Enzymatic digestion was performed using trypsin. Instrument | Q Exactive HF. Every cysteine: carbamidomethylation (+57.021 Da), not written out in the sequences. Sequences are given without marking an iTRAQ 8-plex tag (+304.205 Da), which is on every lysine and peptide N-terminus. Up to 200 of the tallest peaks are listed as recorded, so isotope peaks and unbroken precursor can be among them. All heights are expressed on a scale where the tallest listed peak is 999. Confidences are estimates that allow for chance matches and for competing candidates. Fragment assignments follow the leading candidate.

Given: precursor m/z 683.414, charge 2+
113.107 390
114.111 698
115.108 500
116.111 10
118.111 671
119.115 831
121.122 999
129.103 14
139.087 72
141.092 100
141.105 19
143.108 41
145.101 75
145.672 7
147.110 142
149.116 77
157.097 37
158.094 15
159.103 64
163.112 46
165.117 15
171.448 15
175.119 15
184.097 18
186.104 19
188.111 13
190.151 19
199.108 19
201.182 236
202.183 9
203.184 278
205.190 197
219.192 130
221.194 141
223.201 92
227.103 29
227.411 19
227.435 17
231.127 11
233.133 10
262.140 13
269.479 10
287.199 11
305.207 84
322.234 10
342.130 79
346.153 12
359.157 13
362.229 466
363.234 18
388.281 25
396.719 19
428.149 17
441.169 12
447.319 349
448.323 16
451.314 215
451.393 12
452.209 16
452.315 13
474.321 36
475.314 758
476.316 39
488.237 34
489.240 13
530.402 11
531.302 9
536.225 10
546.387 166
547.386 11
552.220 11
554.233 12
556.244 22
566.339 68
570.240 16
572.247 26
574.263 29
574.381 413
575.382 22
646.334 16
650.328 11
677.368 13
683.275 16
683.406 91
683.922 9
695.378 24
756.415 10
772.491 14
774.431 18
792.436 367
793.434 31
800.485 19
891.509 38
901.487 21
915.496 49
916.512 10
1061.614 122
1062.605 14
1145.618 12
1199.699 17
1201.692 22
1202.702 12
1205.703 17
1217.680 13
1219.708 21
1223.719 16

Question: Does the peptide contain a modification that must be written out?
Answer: Modifications to report: none.

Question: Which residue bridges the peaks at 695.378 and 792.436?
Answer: Here the gap is 97.058, a match for proline (P) with its residue mass of 97.053.

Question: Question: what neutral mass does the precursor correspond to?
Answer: 1364.813 Da, which is the difference m/z − 1.00728 multiplied by 2.

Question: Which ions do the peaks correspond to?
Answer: y1 +K 451.314, y2 +D 566.339, y3 +E 695.378, y4 +P 792.436, y4(2+) 396.719, y5 +V 891.509, b1 +G 362.229, b2 +L 475.314, b3 +V 574.381, b5 +PE 800.485, b6 +D 915.496, y3-H2O 677.368, y4-H2O 774.431, a2 447.319, a3 546.387, p(2+) 683.406, intact tag 305.207, tag reporter 113.107, tag reporter 114.111, tag reporter 115.108, tag reporter 116.111, tag reporter 118.111, tag reporter 119.115, tag reporter 121.122, b1 isotope 363.234, a2 isotope 448.323, y1 isotope 452.315, b2 isotope 476.316, a3 isotope 547.386, b3 isotope 575.382, y4 isotope 793.434

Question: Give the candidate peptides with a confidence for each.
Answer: GLVPEDK
P(correct): 99%